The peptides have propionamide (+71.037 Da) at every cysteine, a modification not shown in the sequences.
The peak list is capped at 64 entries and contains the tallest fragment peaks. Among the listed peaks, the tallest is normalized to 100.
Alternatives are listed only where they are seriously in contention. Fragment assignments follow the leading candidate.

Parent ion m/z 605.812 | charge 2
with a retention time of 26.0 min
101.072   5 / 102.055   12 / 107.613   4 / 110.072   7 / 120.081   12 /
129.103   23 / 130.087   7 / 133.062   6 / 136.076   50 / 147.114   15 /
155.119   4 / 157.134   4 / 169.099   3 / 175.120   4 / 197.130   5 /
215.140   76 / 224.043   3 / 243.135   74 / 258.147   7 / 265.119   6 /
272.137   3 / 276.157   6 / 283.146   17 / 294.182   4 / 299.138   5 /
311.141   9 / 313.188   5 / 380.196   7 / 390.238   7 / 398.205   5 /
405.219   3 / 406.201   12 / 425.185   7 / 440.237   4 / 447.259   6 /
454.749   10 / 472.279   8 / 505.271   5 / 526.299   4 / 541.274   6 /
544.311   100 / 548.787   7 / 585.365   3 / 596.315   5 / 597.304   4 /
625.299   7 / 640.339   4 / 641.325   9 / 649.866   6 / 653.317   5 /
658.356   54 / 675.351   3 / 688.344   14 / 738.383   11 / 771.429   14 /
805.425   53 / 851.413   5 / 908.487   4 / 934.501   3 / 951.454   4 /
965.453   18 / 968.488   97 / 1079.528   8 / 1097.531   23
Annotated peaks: {"y1 +K": 147.11, "y4 +GSV": 390.24, "y5 +G": 447.26, "y6 +P": 544.31, "y7 +N": 658.36, "y8 +F": 805.43, "y9 +Y": 968.49, "y10 +E": 1097.53, "b2 +LE": 243.14, "b3 +Y": 406.20, "y1-H2O": 129.10, "y1-NH3": 130.09, "y6-H2O": 526.30, "y7-H2O": 640.34, "y7-NH3": 641.33, "y9-NH3": 951.45, "y10-H2O": 1079.53, "a2": 215.14, "prec-NH3++": 597.30, "YF-CO internal": 283.15, "PGGS internal": 299.14, "YF internal": 311.14, "PGGSV internal": 398.21, "YFN internal": 425.19, "E immonium": 102.06, "F immonium": 120.08, "Y immonium": 136.08}
Potential peptides: {"LEYFNPGGSVK": "99%"}
Modifications: none
Elemental formula: C56H83N13O17
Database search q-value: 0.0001
Protein: Cysteine synthase (SAMN02745219_02664, A0A1M6JN86)
Observed mass: 1209.609 Da
Order not shown by the fragments: G8-V10

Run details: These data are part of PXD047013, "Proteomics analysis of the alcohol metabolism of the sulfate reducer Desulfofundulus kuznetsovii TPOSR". The sample originates from Desulfofundulus sp. TPOSR. Sample details: strain: TPOSR (DSM 110707); genome: GCF_011393055.1; material: cells; treatment: lactate (20 mM) as electron donor; time: mid-exponential phase. Enzymatic digestion was performed using trypsin. Data were collected with HCD fragmentation on Orbitrap Exploris 480.